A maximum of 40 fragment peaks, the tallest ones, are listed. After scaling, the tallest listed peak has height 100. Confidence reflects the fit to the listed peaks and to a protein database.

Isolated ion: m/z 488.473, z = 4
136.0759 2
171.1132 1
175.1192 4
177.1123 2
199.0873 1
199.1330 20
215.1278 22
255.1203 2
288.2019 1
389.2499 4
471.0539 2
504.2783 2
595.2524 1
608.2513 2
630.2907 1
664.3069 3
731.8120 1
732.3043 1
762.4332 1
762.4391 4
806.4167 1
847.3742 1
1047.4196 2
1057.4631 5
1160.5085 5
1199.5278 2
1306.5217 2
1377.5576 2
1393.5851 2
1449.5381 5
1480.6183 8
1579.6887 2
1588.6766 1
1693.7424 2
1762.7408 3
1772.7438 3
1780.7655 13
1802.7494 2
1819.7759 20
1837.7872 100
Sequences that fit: no reliable match
Measured neutral mass: 1949.863 Da

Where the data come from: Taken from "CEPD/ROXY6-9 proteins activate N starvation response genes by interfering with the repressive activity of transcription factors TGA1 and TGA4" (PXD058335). Organism of origin: Arabidopsis thaliana. The digest was prepared with trypsin. The mass spectrometer used for acquisition was Q Exactive HF. Fragment m/z values are singly charged equivalents where a charge could be assigned, and as recorded otherwise.